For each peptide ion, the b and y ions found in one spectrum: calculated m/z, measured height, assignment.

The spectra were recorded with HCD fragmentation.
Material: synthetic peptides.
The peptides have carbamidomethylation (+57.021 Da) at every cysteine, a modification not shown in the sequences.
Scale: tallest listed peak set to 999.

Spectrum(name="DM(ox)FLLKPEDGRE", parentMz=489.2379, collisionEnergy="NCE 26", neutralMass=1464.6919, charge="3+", peaks=[(148.060, 20, "y(1)"), (263.070, 290, "b(2)"), (351.656, 180, "y(6) 2+"), (361.183, 50, "y(3)"), (410.138, 110, "b(3)"), (415.704, 190, "y(7) 2+"), (472.246, 170, "y(8) 2+"), (476.210, 30, "y(4)"), (523.222, 50, "b(4)"), (528.788, 310, "y(9) 2+"), (602.322, 999, "y(10) 2+"), (605.253, 20, "y(5)"), (636.306, 20, "b(5)"), (702.305, 350, "y(6)"), (830.400, 30, "y(7)"), (943.484, 20, "y(8)")])

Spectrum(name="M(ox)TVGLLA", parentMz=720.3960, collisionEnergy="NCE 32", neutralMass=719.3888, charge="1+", peaks=[(203.139, 170, "y(2)"), (249.090, 999, "b(2)"), (348.159, 759, "b(3)"), (405.180, 669, "b(4)"), (518.264, 370, "b(5)"), (631.348, 70, "b(6)")])

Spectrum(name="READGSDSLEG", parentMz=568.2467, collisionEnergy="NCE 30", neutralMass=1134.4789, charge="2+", peaks=[(205.082, 202, "y(2)"), (286.151, 10, "b(2)"), (308.638, 30, "b(6) 2+"), (318.166, 40, "y(3)"), (357.188, 30, "b(3)"), (366.151, 50, "b(7) 2+"), (409.667, 212, "b(8) 2+"), (466.209, 30, "b(9) 2+"), (472.215, 131, "b(4)"), (529.237, 61, "b(5)"), (530.731, 20, "b(10) 2+"), (616.269, 91, "b(6)"), (731.295, 373, "b(7)"), (818.328, 999, "b(8)"), (931.412, 878, "b(9)")])